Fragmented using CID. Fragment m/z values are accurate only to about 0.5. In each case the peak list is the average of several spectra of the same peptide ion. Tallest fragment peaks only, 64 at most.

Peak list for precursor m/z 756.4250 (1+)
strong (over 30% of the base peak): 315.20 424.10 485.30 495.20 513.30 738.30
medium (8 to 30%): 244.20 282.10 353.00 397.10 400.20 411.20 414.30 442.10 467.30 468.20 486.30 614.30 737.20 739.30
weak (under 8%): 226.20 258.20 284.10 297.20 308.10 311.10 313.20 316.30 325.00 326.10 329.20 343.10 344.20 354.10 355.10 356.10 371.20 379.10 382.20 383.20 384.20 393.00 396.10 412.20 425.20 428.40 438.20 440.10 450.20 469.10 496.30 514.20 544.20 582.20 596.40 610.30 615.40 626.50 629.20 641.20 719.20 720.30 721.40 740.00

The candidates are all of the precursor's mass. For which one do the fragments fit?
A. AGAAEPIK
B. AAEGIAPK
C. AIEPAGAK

B, sequence AAEGIAPK.

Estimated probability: 99%
Peaks accounted for: {"244.20": "y2", "315.20": "y3", "414.30": "a5", "424.10": "b5-H2O", "425.20": "b5-H2O isotope", "442.10": "b5", "485.30": "y5 or a6", "495.20": "b6-H2O", "496.30": "b6-H2O isotope", "513.30": "b6", "514.20": "b6 isotope", "614.30": "y6", "615.40": "y6 isotope", "738.30": "p-H2O"}